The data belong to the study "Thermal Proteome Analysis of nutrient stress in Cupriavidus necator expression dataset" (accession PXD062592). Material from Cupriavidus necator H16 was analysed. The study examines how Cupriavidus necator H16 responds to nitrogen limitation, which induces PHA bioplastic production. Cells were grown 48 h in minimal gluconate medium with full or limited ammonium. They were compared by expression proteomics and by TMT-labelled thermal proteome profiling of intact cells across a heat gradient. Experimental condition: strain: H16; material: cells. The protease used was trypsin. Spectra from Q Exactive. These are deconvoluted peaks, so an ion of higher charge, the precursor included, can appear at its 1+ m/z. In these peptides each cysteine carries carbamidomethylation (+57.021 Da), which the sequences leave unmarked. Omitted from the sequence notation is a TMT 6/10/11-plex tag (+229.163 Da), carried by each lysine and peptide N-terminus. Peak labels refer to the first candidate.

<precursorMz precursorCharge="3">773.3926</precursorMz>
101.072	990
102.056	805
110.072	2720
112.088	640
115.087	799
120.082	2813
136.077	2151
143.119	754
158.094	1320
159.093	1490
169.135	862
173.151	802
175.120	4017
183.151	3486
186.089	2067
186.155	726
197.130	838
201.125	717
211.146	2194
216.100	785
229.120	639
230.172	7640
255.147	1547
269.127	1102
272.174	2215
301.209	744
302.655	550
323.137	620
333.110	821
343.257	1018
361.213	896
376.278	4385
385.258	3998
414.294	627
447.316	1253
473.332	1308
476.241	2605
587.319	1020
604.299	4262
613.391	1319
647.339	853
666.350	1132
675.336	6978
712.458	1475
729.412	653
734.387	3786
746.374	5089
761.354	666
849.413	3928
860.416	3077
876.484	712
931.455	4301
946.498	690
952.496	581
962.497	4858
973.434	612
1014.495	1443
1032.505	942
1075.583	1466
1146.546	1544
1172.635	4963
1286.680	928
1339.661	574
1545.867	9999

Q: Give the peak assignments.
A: 175.120 = y1 | 272.174 = y2 | 385.258 = y3 | 587.319 = y5 | 734.387 = y6 | 849.413 = y7 | 962.497 = y8 | 1075.583 = y9 | 1172.635 = y10 | 1286.680 = y11 | 361.213 = b1 | 476.241 = b2 | 604.299 = b3 | 675.336 = b4 | 746.374 = b5 | 860.416 = b6 | 931.455 = b7 | 1032.505 = b8 | 1146.546 = b9 | 158.094 = y1-NH3 | 255.147 = y2-NH3 | 1014.495 = b8-H2O | 1339.661 = b11-NH3 | 647.339 = a4 | 183.151 = int(PL-CO) | 186.089 = int(AN) | 201.125 = int(LD-CO) | 211.146 = int(PL) | 216.100 = int(TN) | 229.120 = int(LD) | 101.072 = imm(Q) | 112.088 = imm(R-NH3) | 120.082 = imm(F) | 230.172 = cleaved tag

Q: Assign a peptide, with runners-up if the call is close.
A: MDQAANATNPLLDFSDLPR
Probability: 99%
Competing matches: none

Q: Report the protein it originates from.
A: oligopeptidase A (dcp, Q0KBW6), residues 1 to 19.

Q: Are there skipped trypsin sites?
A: No, none.

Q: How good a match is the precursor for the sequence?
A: The error is -0.7 ppm relative to the theoretical m/z of 773.3931.